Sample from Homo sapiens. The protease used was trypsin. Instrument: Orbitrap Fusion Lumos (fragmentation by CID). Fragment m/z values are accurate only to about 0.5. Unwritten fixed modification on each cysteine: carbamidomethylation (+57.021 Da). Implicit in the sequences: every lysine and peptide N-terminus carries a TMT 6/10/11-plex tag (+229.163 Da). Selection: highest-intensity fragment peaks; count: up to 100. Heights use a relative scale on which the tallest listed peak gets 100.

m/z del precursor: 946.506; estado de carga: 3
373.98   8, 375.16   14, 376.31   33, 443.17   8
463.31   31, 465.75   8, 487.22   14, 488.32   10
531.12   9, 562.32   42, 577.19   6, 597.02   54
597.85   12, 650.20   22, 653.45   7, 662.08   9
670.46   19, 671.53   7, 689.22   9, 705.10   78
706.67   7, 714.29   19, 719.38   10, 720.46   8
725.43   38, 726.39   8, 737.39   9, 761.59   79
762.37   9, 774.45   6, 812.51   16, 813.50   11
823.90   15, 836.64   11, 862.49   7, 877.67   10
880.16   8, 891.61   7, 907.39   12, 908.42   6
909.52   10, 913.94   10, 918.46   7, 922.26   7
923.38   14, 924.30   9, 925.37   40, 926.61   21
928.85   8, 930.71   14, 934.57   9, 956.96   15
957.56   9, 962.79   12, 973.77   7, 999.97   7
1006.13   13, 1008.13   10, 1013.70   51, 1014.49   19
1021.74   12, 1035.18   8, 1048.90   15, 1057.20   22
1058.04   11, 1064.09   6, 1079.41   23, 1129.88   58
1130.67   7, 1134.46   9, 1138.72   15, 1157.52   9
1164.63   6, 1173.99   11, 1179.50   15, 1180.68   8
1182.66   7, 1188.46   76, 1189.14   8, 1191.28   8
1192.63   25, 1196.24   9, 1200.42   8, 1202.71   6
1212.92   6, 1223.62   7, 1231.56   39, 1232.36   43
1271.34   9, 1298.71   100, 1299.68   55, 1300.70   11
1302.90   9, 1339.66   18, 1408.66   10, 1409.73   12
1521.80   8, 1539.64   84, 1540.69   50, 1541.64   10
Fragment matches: y1 +K at 376.31 | y2 +S at 463.31 | y3 +V at 562.32 | y4 +Y at 725.43 | y5 +S at 812.51 | y6 +I at 925.37 | y9 +PYI at 1298.71 | y10++ +I at 706.67 | y12++ +FS at 823.90 | y13++ +I at 880.16 | b2 +QE at 487.22 | b5 +GET at 774.45 | b8 +SSM at 1079.41 | b9 +I at 1192.63 | b10 +F at 1339.66 | b10++ at 670.46 | b11++ +S at 714.29 | b12 +I at 1539.64 | b15++ +PYI at 956.96 | b16++ +I at 1013.70 | b17++ +S at 1057.20 | b19++ +YV at 1188.46 | b20++ +S at 1231.56 | b11-H2O at 1408.66 | b12-H2O++ at 761.59 | b14-H2O++ at 891.61 | b18++ or y18-H2O++ at 1138.72 | y4 isotope at 726.39 | y9 isotope at 1299.68 | b12 isotope at 1540.69
Putative IDs:
1. QEGETSSMIFSIPYIISYVSK, 99%
Chemical formula: C124[13C]8H207N25[15N]2O39S; Monoisotopic mass: 2836.4974 Da; Bonds covered: 13 of 20; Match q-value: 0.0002; Protein match: Oxaloacetate tautomerase FAHD1, mitochondrial (FAHD1, Q6P587); Residues: 155-175; Taxon: Homo sapiens; Order not shown by the fragments: Q1-E2, G3-T5, S6-M8, P13-I15